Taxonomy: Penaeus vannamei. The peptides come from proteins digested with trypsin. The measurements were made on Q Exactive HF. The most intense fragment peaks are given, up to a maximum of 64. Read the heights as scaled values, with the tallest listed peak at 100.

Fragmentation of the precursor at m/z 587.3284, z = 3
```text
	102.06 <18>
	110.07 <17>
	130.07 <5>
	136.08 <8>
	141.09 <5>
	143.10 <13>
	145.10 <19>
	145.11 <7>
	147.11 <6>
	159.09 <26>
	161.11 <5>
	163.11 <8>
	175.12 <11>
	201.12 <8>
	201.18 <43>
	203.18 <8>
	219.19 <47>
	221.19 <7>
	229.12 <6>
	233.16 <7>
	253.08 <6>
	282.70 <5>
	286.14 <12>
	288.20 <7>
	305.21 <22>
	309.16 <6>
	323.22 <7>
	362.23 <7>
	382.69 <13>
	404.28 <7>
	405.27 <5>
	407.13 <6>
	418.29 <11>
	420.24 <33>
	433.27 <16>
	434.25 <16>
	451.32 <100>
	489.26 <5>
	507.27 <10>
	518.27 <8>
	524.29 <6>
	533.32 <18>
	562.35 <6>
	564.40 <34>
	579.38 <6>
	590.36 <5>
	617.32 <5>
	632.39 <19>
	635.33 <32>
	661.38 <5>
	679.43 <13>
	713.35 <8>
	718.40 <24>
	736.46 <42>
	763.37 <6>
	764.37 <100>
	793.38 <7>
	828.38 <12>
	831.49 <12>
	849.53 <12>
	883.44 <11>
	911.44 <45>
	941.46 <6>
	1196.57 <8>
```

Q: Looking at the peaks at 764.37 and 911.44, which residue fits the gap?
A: The residue mass of phenylalanine (F) is 147.07, which matches the gap of 147.07.

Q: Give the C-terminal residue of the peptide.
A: Lysine (K)

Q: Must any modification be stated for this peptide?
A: Yes, the peptide is modified: an iTRAQ 8-plex tag on the N-terminus and an iTRAQ 8-plex tag on K10.

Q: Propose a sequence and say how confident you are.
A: (itraq8)-DSQEFLGDLK(itraq8)
Est. probability: 99%

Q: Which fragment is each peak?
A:
102.06 E immonium
201.12 int. DL-CO
229.12 int. DL
282.70 y2^2
286.14 int. LGD
305.21 whole tag
420.24 b1
451.32 y1
489.26 b2-H2O
507.27 b2
564.40 y2
617.32 b3-H2O
635.33 b3
679.43 y3
764.37 b4
849.53 y5
883.44 a5
911.44 b5
1196.57 b8
Probable co-eluting peptide: (itraq8)-EVVWIDC(cam)GIHAR, charge 3, m/z 586.98; its peaks: y1 175.12, b2 533.32, b3 632.39, y6 713.35, y7 828.38, y8 941.46